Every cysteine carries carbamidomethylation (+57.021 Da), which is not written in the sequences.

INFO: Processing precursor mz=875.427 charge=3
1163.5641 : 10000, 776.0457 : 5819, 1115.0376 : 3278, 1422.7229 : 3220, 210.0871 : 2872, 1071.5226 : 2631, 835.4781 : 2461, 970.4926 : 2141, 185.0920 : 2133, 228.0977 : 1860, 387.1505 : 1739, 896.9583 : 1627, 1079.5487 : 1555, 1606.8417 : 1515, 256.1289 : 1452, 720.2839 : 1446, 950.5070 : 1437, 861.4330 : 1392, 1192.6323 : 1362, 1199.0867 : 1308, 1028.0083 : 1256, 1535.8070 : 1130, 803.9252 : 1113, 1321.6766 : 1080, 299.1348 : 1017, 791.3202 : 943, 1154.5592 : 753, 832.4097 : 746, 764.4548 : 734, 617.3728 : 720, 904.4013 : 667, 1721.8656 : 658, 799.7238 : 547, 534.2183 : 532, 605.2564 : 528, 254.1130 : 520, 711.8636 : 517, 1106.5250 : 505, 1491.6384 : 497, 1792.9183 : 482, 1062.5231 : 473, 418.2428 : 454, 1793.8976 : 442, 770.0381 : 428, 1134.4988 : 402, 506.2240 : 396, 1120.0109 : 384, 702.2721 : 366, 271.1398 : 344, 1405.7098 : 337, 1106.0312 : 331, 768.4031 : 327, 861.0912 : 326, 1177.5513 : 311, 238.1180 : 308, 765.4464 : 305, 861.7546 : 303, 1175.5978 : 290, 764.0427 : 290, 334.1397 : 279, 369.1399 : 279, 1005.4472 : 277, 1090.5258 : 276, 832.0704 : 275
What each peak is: 1163.5641 (y(21)++), 776.0457 (y(21)+++), 1115.0376 (y(20)++), 1422.7229 (y(12)), 210.0871 (b(2)-H2O), 1071.5226 (y(19)++), 835.4781 (y(7)), 970.4926 (y(17)++), 185.0920 (internal-PS), 228.0977 (b(2)), 387.1505 (internal-PSSD), 896.9583 (y(16)++), 1079.5487 (y(9)), 1606.8417 (y(14)), 256.1289 (internal-APS), 950.5070 (y(8)), 861.4330 (y(15)++), 1192.6323 (y(10)), 1199.0867 (y(22)++), 1028.0083 (y(18)++), 1535.8070 (y(13)), 803.9252 (y(14)++), 1321.6766 (y(11)), 299.1348 (b(3)), 1154.5592 (y(21)-H2O++), 832.4097 (y(23)+++ M+1), 617.3728 (y(5)), 1721.8656 (y(15)), 799.7238 (y(22)+++), 534.2183 (internal-PSSDF), 605.2564 (internal-PSSDFA), 711.8636 (y(12)++), 1106.5250 (y(20)-NH3++), 1792.9183 (y(16)), 1062.5231 (y(9)-NH3), 418.2428 (y(7)++), 271.1398 (a(3)), 1106.0312 (y(20)-H2O++), 768.4031 (y(13)++), 238.1180 (internal-APS-H2O), 1175.5978 (y(10)-NH3), 334.1397 (internal-DFA), 832.0704 (y(23)+++)
Likeliest peptide: (carb)-SPAPSSDFADAITELEDAFSRQVK
Match probability: 90%
Lower-ranked matches: -
Elemental formula: C113H174N30O42
Monoisotopic mass: 2623.2402 Da
Intensity explained: 87%
Backbone bonds with an ion: 18 of 23
Protein match: IQ motif and SEC7 domain-containing protein 1 (IQSEC1, Q6DN90)
Organism: Homo sapiens
Neutral mass: 2623.259 Da
Residues the ladder does not order: A18-F19, S20-K24

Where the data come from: The analysed material came from Homo sapiens. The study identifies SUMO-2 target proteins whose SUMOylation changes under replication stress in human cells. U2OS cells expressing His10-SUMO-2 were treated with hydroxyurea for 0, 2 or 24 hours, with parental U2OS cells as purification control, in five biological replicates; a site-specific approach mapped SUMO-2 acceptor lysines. The sample: strain: U2OS; treatment: untreated; time: 0 h; extract: His10-SUMO-2 conjugate purification (denaturing). Protease for the digest: trypsin. Precursor fragmentation: HCD.